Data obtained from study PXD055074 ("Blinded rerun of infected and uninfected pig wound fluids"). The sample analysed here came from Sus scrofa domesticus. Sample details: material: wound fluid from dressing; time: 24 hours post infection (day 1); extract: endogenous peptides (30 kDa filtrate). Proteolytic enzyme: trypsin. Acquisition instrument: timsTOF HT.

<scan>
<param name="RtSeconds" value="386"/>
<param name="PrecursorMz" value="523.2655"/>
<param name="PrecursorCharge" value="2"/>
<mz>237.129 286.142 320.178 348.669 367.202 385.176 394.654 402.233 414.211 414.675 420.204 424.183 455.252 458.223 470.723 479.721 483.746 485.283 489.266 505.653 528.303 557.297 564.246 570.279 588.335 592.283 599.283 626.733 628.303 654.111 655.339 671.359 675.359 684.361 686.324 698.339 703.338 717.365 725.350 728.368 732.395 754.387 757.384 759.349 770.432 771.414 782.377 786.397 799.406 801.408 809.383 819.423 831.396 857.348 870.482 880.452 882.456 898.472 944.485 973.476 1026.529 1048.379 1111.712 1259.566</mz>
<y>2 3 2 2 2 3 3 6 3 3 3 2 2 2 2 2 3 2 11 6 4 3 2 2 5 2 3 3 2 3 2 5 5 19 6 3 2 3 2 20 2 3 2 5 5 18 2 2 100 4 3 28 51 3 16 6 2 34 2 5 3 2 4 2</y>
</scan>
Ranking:
1. TINREGGAVE: 0.99
Elemental formula: C42H72N14O17
Monoisotopic mass: 1044.5200 Da
Matched intensity: 54%
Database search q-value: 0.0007
Residues whose order the peaks leave open: N3-R4, E5-G7
Assignments: 831.396 y8, 944.485 y9, 485.283 b4, 728.368 b7, 799.406 b8, 898.472 b9, 782.377 b8-NH3, 880.452 b9-H2O, 771.414 a8, 870.482 a9